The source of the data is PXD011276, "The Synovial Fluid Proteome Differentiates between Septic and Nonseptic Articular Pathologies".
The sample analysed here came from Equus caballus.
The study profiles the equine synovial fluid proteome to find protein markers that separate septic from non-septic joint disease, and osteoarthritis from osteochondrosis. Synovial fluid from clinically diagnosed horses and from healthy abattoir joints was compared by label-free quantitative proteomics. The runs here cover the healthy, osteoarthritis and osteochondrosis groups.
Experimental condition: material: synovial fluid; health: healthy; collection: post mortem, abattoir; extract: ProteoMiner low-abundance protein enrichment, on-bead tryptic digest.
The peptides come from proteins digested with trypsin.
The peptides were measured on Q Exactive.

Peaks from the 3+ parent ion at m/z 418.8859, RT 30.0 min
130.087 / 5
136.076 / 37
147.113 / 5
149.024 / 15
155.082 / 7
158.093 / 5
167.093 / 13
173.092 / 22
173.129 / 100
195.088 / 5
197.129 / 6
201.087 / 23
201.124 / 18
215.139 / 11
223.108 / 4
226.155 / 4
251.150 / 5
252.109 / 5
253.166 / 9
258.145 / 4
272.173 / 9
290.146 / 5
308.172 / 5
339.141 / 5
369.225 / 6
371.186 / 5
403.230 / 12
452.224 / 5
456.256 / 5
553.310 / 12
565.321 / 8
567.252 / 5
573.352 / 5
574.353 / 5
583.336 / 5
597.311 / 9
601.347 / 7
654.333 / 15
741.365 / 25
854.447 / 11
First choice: SLAELSGH(+57.02)LDR
How sure: fairly high, 90%
Mods: carbamidomethylation on H8
Formula: C52H87N17O19
Calculated mass: 1253.6364 Da
Mass error: -0.4 ppm
Observed mass: 1253.636 Da
Residues the ladder does not order: S1-L2, A3-E4, D10-R11
Explained peaks: y2 = 290.15, y3 = 403.23, y4 = 597.31, y5 = 654.33, y6 = 741.37, y6(2+) = 371.19, y7 = 854.45, b2 = 201.12, y1-NH3 = 158.09, a2 = 173.13, int. AE-CO = 173.09, int. AE = 201.09, int. GH(+57.02) = 252.11, int. LSG = 258.15, int. H(+57.02)L = 308.17, int. SGH(+57.02) = 339.14, int. LSGH(+57.02) = 452.22